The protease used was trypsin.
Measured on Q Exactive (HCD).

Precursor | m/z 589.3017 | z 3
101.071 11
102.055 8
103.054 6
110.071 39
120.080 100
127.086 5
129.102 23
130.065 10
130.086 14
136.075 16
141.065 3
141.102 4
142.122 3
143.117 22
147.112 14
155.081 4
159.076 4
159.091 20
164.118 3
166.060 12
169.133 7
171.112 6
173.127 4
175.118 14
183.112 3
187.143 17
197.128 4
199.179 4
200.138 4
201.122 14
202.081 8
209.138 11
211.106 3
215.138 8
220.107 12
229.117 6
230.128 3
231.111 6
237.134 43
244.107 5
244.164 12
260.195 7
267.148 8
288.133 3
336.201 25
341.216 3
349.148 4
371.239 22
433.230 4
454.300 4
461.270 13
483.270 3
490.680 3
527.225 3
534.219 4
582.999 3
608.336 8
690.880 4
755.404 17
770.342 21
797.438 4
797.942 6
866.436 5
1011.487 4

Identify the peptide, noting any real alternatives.
VHVFGDDLQFFSNLK - 99%

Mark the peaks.
m/z 120.080: immonium F
m/z 237.134: b2
m/z 110.071: immonium H
m/z 336.201: b3
m/z 129.102: y1-H2O
m/z 770.342: b7
m/z 755.404: y6
m/z 130.086: y1-NH3
m/z 147.112: y1
m/z 201.122: int DL-CO
m/z 461.270: y4
m/z 209.138: a2
m/z 101.071: immonium Q
m/z 202.081: int SN
m/z 608.336: y5
m/z 260.195: y2
m/z 229.117: int DL
m/z 866.436: y7-NH3
m/z 433.230: y7-H2O++
m/z 1011.487: b9
m/z 349.148: int FSN
m/z 483.270: b4